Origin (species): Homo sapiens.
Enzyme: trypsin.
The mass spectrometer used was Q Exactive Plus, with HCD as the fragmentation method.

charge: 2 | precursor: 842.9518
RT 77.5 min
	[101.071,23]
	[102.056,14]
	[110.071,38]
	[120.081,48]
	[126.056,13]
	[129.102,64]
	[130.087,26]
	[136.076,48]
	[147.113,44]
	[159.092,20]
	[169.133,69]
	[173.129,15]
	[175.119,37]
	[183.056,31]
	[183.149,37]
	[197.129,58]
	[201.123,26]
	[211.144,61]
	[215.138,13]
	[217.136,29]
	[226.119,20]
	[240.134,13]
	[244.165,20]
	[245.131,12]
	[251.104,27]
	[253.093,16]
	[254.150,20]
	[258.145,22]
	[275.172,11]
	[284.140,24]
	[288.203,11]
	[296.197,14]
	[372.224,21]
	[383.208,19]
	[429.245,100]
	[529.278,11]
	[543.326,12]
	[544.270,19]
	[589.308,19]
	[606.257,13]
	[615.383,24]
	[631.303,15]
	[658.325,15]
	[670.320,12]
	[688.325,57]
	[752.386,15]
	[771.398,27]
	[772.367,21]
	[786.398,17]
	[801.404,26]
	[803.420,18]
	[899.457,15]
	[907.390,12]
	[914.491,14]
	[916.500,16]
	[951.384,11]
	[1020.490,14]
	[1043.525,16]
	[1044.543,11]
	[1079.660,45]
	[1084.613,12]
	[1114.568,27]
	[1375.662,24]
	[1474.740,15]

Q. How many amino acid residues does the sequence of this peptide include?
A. Number of residues: 17.

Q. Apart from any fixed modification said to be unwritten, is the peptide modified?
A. Yes. On the peptide: deamidation on N13.

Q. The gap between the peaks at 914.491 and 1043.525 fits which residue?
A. Between the peaks lies a gap of 129.034, matching glutamate (E), for which the residue mass is 129.043.

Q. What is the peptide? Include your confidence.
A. LPVGGFAELIGSN[Deamidated]GPQK - very high, 99%

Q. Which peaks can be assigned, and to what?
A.
mz,ion
101.07,immonium Q
102.06,immonium E
120.08,immonium F
129.10,y1-H2O
130.09,y1-NH3
147.11,y1
183.15,a2
211.14,b2
254.15,internal PVG
258.15,y2-NH3
275.17,y2
372.22,y3
429.25,y4
529.28,internal PVGGFA
544.27,y5
631.30,y6
670.32,y7-H2O
688.33,y7
771.40,b8
786.40,y16++
801.40,y8
914.49,y9
1043.53,y10
1114.57,y11
1375.66,y14
1474.74,y15

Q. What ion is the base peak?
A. m/z 429.245 is y4: the last 4 residues (GPQK), charge 1+.